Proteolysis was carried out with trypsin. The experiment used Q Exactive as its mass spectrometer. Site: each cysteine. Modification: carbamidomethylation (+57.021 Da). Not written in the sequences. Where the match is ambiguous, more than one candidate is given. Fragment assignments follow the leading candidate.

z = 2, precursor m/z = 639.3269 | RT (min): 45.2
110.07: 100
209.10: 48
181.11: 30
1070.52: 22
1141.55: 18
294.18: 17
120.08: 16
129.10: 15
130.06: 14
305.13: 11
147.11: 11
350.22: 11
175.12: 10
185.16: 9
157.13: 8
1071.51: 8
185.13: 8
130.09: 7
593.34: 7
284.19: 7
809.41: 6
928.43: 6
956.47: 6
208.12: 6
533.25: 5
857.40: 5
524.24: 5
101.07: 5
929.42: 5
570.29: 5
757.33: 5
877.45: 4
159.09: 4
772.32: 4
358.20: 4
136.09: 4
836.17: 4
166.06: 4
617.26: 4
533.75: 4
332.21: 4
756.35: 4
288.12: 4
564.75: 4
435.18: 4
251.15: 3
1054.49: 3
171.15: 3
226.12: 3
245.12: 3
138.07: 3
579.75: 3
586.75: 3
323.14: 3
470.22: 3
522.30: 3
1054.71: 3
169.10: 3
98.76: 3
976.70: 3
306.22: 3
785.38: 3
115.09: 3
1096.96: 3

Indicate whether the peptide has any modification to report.
No, nothing to report.

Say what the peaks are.
H immonium: 110.07
F immonium: 120.08
y1-H2O: 129.10
y1-NH3: 130.09
y1: 147.11
a2: 185.16
int. TAD: 288.12
y2: 294.18
b3-H2O: 332.21
b3: 350.22
int. TADF: 435.18
b5: 522.30
y9-H2O(2+): 524.24
y9(2+): 533.25
y4: 570.29
b6: 593.34
y6: 756.35
y7: 857.40
y8: 928.43

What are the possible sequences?
VIHATADFEFK - 99%
Further peaks fit a co-eluting peptide: HANFSEAIFSR/2 at m/z 639.81, with y1 175.12, b2 209.10, b3 323.14, y7 809.41, y9 1070.52, y10 1141.55